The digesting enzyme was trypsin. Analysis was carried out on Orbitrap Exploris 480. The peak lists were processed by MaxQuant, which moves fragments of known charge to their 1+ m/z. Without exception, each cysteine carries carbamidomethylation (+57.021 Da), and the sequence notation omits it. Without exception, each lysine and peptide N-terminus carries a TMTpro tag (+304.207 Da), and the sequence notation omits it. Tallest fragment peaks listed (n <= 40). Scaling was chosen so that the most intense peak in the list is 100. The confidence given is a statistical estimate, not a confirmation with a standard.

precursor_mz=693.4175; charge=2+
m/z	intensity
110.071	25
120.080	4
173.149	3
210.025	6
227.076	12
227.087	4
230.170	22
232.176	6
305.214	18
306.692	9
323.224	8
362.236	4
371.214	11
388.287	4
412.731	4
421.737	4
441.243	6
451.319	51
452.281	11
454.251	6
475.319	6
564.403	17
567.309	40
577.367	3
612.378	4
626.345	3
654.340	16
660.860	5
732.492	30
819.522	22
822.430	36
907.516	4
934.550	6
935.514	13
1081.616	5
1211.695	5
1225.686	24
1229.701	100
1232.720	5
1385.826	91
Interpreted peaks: y1 451.319; y2 564.403; y4 732.492; y5 819.522; y6 934.550; b1 452.281; b2 567.309; b3 654.340; b5 822.430; b6 935.514; a3 626.345; a6 907.516; precursor 1385.826; imm. F 120.080; whole tag 305.214
Suggested sequence: FDSPAIK, 0.98
PTMs: only the fixed ones | Formula: C52[13C]14H106N10[15N]4O17 | Bond coverage: 5 of 6 | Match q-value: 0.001 | Precursor neutral mass: 1384.820 Da | Stretches of unproven order: P4-A5